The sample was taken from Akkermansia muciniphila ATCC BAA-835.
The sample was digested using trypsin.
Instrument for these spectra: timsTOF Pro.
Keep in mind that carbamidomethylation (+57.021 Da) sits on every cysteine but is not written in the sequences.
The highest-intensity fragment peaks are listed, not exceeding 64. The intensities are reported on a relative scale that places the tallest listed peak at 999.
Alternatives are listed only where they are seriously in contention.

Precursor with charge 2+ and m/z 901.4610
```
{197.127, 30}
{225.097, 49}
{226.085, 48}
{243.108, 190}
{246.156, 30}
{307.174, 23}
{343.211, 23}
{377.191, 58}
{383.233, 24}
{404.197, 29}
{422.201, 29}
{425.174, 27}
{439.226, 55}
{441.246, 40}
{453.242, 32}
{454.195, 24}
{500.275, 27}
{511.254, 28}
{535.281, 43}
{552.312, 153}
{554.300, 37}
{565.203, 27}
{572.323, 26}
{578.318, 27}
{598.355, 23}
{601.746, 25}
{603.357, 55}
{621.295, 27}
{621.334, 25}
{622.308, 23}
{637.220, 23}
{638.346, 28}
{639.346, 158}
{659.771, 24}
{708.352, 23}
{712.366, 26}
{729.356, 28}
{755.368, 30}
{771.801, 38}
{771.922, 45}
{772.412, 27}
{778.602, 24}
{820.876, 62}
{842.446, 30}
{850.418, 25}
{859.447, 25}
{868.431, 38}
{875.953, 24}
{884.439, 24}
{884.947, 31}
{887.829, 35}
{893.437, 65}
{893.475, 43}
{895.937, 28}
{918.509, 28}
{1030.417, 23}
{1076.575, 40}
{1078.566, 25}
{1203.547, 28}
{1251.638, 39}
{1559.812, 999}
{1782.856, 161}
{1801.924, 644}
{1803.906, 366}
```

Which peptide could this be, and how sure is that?
* NQPVLSSGTWEILMAR, secure, 99%

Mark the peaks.
* 246.16 = y2+
* 377.19 = y3+
* 603.36 = y5+
* 1076.58 = y9+
* 1559.81 = y14+
* 243.11 = b2+
* 439.23 = b4+
* 552.31 = b5+
* 639.35 = b6+
* 884.44 = b9+
* 225.10 = b2-H2O+
* 226.09 = b2-NH3+
* 422.20 = b4-NH3+
* 535.28 = b5-NH3+
* 621.33 = b6-H2O+
* 622.31 = b6-NH3+
* 708.35 = b7-H2O+
* 1801.92 = precursor+
* 197.13 = internal PV

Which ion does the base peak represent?
That peak, m/z 1559.812, is y14+: the last 14 residues (PVLSSGTWEILMAR), charge 1+.

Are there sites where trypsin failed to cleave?
No missed sites.

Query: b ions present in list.
b2, b4, b5, b6 and b9.